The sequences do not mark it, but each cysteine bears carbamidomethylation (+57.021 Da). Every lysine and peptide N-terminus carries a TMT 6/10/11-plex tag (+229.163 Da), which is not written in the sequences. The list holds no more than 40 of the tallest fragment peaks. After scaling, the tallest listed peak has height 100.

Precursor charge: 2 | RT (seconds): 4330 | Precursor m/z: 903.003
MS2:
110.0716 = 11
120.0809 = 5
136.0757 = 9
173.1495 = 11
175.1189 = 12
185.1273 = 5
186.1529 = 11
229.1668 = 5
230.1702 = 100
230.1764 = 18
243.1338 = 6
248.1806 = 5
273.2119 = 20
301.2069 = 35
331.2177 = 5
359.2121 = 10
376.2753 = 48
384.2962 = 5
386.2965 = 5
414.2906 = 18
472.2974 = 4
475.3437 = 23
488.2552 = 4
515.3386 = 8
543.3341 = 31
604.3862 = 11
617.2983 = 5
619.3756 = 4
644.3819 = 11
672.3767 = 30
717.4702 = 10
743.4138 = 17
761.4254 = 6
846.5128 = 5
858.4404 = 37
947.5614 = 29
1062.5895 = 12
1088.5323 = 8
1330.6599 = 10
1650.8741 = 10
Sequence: ALEEAN(+0.98)TELEVK
ID confidence: 99%
Modifications: deamidation on N6
Elemental formula: C73[13C]8H135N15[15N]2O28
Theoretical neutral mass: 1803.9872 Da
Explained intensity: 76%
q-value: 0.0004
Order not fixed by the main ion series: none
Fragment matches:
ion	m/z
whole tag	230.1702
y1	376.2753
b6	858.4404
b1	301.2069
b3	543.3341
b4	672.3767
y6	947.5614
y2	475.3437
a1	273.2119
b2	414.2906
b5	743.4138
y7	1062.5895
y3	604.3862
a4	644.3819
y4	717.4702
b10	1330.6599
b8	1088.5323
a3	515.3386
int. LE	243.1338
a2	386.2965
y5	846.5128

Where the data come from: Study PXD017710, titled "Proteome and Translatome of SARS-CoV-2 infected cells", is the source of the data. The biological material was derived from Homo sapiens. Conditions of this sample: run type: fraction series; material: cells; fraction: 1. Digestion of the proteins employed trypsin. Tandem mass spectra were obtained on Q Exactive HF by means of HCD fragmentation.